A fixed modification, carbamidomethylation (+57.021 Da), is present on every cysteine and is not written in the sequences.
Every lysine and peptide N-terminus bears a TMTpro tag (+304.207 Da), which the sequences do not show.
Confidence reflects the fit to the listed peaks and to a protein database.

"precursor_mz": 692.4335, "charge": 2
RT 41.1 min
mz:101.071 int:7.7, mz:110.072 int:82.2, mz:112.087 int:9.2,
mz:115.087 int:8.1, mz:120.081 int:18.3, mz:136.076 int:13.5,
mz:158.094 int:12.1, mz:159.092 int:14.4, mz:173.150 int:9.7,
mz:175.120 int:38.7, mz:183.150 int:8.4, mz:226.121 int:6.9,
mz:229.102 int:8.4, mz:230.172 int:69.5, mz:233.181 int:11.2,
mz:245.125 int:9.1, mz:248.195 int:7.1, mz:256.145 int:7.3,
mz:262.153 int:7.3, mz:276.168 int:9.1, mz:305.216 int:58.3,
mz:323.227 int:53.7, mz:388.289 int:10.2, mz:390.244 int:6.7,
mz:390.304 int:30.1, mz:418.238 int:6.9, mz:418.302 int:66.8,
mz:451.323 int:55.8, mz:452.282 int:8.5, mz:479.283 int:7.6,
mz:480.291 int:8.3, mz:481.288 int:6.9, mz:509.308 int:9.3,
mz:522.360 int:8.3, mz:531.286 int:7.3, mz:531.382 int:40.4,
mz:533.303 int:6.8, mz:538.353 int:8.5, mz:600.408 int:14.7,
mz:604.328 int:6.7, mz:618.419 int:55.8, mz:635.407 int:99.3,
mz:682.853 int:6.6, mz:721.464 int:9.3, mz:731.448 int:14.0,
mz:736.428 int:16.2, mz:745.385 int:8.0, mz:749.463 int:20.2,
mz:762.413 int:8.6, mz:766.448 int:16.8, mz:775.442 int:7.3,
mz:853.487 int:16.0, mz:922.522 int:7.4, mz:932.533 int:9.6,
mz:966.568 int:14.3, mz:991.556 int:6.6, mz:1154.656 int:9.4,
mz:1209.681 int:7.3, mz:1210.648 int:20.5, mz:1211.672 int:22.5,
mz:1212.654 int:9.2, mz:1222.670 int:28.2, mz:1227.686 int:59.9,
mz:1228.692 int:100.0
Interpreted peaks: [(305.216, "cleaved tag"), (390.304, "a1"), (418.238, "y5-18(2+)"), (418.302, "b1"), (451.323, "y1"), (531.382, "b2"), (538.353, "y2"), (600.408, "b3-18"), (618.419, "b3"), (635.407, "y3"), (721.464, "a4"), (731.448, "b4-18"), (749.463, "b4"), (766.448, "y4"), (853.487, "y5"), (966.568, "y6")]
Peptide candidates:
#1 LLSMPSK [near certain, 99%]
Precursor error: +5.2 ppm
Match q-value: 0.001
Species: Mus musculus
Stretches of unproven order: none

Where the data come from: Taxonomy: Mus musculus. Digestion enzyme: trypsin. Instrument for these spectra: Orbitrap Fusion Lumos.